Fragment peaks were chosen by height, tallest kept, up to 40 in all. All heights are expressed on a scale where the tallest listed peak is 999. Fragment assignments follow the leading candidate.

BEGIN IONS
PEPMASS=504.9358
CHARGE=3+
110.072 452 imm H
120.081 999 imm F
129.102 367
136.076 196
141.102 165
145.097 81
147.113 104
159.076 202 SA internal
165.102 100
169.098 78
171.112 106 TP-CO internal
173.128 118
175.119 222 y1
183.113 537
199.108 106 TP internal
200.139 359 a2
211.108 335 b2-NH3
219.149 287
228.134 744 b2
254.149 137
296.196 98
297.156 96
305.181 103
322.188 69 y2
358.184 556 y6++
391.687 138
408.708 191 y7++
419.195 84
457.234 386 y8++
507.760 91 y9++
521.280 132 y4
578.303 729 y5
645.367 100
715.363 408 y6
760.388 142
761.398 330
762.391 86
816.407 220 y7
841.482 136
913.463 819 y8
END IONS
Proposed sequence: LNLSATPTHGAQFR
Reliability: firm
Lower-ranked matches: n/a
Modified residues: none | Molecular formula: C66H105N21O20 | Calculated mass: 1511.7845 Da | Precursor mass error: +0.7 ppm

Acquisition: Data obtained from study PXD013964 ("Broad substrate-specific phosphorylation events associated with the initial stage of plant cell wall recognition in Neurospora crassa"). organism=Neurospora crassa. Experimental condition: strain: FGSC 2489; genotype: wild type; medium: Vogel's salts, pre-grown on 2% sucrose; treatment: glucomannodextrins; dose: 2 mM; time: 2 minute. Proteins were cut into peptides with trypsin. Acquired on Q Exactive.